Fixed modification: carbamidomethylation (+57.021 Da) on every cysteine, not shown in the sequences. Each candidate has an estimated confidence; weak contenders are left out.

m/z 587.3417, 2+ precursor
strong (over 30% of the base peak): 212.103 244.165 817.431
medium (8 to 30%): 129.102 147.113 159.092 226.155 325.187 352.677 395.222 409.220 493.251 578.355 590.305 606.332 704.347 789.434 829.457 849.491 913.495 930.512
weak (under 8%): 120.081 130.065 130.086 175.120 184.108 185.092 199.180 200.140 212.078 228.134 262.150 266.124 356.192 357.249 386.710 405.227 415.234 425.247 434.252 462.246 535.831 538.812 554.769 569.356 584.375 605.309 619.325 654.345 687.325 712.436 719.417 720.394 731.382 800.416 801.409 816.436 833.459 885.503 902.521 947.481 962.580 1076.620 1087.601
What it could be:
  PNIHQNLLPK, probability 0.99
Modifications: none
Monoisotopic mass: 1172.6666 Da
Explained intensity: 72%
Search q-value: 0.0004
Specificity: one end was not made by the enzyme
Ion assignments:
147.113: y1
244.165: y2
357.249: y3
584.375: y5
712.436: y6
849.491: y7
425.247: y7++
962.580: y8
1076.620: y9
538.812: y9++
212.103: b2
325.187: b3
462.246: b4
590.305: b5
704.347: b6
352.677: b6++
817.431: b7
409.220: b7++
930.512: b8
129.102: y1-H2O
130.086: y1-NH3
226.155: y2-H2O
687.325: b6-NH3
913.495: b8-NH3
184.108: a2
434.252: a4
789.434: a7
902.521: a8
200.140: int NI-CO
228.134: int NI
266.124: int HQ
356.192: int QNL
493.251: int NIHQ

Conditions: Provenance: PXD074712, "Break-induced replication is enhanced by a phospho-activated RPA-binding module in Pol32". Organisms in this study: Escherichia coli and Saccharomyces cerevisiae. The enzyme used for digestion was trypsin. The measurements used Orbitrap Exploris 480 as the mass spectrometer and HCD for fragmentation.